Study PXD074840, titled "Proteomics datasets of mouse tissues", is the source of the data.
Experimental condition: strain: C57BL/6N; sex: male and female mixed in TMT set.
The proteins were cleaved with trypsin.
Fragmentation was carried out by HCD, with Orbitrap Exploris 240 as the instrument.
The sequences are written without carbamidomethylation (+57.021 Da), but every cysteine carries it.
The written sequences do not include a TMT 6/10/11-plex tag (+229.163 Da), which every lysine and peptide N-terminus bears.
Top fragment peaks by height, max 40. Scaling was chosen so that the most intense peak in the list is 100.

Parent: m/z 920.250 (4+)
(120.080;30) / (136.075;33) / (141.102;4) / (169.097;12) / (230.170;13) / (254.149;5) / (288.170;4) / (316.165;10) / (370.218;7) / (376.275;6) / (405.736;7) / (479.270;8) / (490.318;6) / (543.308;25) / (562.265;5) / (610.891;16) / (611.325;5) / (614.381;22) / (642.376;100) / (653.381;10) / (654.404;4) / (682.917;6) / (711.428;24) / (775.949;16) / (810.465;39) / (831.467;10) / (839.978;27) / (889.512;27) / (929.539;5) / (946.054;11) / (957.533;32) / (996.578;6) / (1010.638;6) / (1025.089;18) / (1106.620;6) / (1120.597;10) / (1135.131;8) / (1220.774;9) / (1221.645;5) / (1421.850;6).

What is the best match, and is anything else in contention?
AGGAGVPAFYTSTGYGTLVQEGGSPIKYNK [99%]

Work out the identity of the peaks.
120.080 = Imm-F, 136.075 = Imm-Y, 141.102 = int(PA-CO), 169.097 = int(PA), 230.170 = intact tag, 254.149 = int(GVP), 316.165 = int(PAF), 376.275 = y1, 490.318 = y2, 543.308 = b5, 610.891 = y6++, 614.381 = a6, 642.376 = b6, 653.381 = y3, 654.404 = y7++, 682.917 = y8++, 711.428 = y9++, 775.949 = y10++, 810.465 = b8, 831.467 = y11-NH3++, 839.978 = y11++, 889.512 = y12++, 929.539 = a9, 946.054 = y13++, 957.533 = b9, 996.578 = y14++, 1010.638 = y4, 1025.089 = y15++, 1106.620 = y16++, 1120.597 = b10, 1135.131 = y17++, 1220.774 = y6, 1221.645 = b11, 1421.850 = y9

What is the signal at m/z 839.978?
m/z 839.978, ion y11++, the last 11 residues (QEGGSPIKYNK), charge 2+.

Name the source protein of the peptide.
Succinyl-CoA:3-ketoacid coenzyme A transferase 1, mitochondrial (Oxct1, Q9D0K2), residues 147 to 176.